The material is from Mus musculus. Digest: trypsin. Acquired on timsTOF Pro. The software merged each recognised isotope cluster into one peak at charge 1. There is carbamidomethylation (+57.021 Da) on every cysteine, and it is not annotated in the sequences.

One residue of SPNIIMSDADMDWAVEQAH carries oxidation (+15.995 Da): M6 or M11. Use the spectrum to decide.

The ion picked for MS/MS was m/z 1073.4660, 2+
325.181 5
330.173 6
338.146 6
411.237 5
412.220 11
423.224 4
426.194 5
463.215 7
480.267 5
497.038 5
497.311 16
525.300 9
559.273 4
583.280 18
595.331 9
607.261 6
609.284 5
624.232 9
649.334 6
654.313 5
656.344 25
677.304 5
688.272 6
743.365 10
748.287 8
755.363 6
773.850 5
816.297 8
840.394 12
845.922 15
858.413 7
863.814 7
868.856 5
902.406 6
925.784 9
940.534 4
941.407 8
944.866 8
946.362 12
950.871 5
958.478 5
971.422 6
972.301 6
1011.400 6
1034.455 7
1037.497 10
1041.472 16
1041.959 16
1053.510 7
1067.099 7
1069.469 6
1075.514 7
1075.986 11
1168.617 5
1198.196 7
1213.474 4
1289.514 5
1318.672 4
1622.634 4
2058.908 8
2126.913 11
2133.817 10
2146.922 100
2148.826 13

M11 is the modified position, so the peptide reads SPNIIMSDADM[Oxidation]DWAVEQAH. M11 fits b(6) at 656.344, b(7) at 743.365 and b(8) at 858.413; the alternative, M6, fails to.

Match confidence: 85%
Close rivals: SPNIIMSDADMDW[Oxidation]AVEQAH - 15%
Annotated peaks for the first candidate:
| m/z | ion |
|---|---|
| 338.146 | y(3)-NH3 |
| 412.220 | b(4) |
| 525.300 | b(5) |
| 583.280 | y(5) |
| 654.313 | y(6) |
| 656.344 | b(6) |
| 743.365 | b(7) |
| 840.394 | y(7) |
| 858.413 | b(8) |
| 1289.514 | b(12)-NH3 |
| 2058.908 | y(18) |